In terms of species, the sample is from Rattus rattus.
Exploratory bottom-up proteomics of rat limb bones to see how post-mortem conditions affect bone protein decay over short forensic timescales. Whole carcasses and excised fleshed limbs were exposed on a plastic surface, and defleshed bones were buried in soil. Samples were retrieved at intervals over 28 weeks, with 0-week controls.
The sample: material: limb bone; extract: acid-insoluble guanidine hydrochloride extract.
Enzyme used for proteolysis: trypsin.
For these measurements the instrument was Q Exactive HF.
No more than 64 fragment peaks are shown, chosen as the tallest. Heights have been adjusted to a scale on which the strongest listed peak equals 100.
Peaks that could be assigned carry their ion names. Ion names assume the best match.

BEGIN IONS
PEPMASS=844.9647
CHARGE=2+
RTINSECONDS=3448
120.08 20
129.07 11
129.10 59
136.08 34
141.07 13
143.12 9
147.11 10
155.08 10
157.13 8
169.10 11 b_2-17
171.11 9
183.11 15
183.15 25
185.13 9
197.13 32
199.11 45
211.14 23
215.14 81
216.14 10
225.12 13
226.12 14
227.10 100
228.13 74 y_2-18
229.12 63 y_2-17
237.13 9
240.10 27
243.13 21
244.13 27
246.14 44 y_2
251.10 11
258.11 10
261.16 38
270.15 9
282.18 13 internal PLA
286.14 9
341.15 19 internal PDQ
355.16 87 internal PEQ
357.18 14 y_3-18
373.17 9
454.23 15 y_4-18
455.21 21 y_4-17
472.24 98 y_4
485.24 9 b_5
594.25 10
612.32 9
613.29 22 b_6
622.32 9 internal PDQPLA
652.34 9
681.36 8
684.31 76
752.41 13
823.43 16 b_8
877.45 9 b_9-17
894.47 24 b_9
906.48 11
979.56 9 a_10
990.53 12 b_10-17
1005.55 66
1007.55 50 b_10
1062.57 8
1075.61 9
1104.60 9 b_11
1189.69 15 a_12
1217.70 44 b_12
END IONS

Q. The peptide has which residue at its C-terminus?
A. Valine, written V.

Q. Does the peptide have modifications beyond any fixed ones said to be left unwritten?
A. The answer is no.

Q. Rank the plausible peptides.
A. {"KGSPDQPLALPLPEQV": "99%"}

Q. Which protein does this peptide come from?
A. Apolipoprotein A-IV (Apoa4, P02651, Rattus norvegicus), residues 361 to 376.

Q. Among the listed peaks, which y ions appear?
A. y2 and y4.

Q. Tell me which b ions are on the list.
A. b5, b6, b8, b9, b10, b11 and b12.